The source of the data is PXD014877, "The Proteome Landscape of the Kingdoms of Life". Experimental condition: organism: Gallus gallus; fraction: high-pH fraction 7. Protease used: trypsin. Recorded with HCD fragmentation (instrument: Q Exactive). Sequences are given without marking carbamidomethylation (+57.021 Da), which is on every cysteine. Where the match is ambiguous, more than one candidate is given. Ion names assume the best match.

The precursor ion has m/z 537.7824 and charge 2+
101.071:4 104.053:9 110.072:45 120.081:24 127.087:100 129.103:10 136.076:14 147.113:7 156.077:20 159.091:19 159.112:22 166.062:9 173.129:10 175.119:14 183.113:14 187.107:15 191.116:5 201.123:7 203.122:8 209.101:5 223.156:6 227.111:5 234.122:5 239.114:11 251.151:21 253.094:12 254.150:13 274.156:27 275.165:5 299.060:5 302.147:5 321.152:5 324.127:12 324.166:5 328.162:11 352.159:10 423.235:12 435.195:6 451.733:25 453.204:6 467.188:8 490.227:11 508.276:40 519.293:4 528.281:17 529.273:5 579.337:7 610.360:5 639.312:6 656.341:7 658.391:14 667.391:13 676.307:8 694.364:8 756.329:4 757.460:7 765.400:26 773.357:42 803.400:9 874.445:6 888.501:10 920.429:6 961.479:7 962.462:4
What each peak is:
101.07  immonium Q
110.07  immonium H
120.08  immonium F
156.08  y1
173.13  a2
183.11  b2-H2O
201.12  b2
227.11  y2
254.15  b3-H2O
328.16  y3
423.24  y4-H2O
528.28  y5
529.27  p-NH3^2
639.31  y6-NH3
656.34  y6
803.40  y7
874.45  y8
961.48  y9
Top candidate: LSAFQSITAH, 0.99
PTMs: none | Molecular formula: C48H75N13O15 | Mass error: -0.3 ppm | Explained intensity: 26% | Backbone bonds with an ion: 8 of 9 | Protein match: UTP20 small subunit processome component (UTP20, A0A8V0YC22) | Protein positions: 1458-1467 | Taxon: Gallus gallus | Neutral mass: 1073.550 Da